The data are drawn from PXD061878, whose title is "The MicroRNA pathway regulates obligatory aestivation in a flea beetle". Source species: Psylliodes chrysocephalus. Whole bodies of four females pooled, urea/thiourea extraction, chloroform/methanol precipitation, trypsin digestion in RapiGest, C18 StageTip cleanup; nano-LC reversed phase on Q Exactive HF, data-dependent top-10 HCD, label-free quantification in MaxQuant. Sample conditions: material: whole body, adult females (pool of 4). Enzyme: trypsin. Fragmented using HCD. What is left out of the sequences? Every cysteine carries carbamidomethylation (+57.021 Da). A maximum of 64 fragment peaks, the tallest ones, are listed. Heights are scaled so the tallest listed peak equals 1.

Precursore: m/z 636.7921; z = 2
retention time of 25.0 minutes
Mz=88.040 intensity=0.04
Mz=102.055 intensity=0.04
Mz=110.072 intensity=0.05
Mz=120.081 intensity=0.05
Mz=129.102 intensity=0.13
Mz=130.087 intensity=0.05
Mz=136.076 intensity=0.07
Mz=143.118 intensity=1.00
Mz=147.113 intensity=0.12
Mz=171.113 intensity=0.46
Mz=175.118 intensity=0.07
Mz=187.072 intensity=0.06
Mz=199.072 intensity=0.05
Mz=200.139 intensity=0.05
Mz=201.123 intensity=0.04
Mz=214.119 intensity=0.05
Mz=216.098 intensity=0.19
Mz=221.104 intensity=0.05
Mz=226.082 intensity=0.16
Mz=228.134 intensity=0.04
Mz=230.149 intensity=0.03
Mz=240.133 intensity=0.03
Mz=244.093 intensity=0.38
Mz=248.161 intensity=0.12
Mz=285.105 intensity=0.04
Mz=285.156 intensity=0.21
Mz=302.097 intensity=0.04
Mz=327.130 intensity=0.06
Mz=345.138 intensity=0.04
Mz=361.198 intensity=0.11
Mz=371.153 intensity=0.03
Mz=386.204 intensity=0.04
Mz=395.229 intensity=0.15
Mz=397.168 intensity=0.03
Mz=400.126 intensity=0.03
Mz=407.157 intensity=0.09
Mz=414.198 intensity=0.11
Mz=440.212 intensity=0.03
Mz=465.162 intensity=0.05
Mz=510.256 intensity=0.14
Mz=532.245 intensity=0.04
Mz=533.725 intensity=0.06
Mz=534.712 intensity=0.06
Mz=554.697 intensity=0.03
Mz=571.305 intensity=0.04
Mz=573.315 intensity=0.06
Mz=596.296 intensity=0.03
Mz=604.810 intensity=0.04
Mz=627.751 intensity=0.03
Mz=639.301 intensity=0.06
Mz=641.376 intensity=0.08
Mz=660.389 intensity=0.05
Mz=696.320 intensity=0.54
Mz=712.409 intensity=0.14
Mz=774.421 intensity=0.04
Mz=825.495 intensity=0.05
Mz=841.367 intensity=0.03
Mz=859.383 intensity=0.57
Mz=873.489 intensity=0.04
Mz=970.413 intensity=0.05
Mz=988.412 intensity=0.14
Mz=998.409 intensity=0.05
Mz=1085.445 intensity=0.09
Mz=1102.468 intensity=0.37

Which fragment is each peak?
147.113: y1 +K, 248.161: y2 +T, 395.229: y3 +F, 510.256: y4 +D, 639.301: y5 +E, 696.320: y6 +G, 859.383: y7 +Y, 1102.468: y9 +NE, 171.113: b2 +AV, 285.156: b3 +N, 414.198: b4 +E, 129.102: y1-H2O, 130.087: y1-NH3, 230.149: y2-H2O, 841.367: y7-H2O, 970.413: y8-H2O, 1085.445: y9-NH3, 397.168: b4-NH3, 143.118: a2, 386.204: a4, 187.072: internal GE, 214.119: internal VN, 216.098: internal NE-CO, 226.082: internal NE-H2O, 244.093: internal NE, 302.097: internal GED, 407.157: internal NEY, 465.162: internal YGED, 88.040: imm. D, 102.055: imm. E, 120.081: imm. F, 136.076: imm. Y

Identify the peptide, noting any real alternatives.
{"AVNEYGEDFTK": "99%"}

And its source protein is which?
Titin (PSYICH_LOCUS13344, A0A9P0D1M7), residues 3867 to 3877.

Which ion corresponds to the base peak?
m/z 143.118 is a2: the first 2 residues (AV), charge 1+, minus CO.

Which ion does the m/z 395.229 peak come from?
You are looking at y3 at m/z 395.229, which corresponds to the last 3 residues (FTK), charge 1+.

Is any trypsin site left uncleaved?
It has none.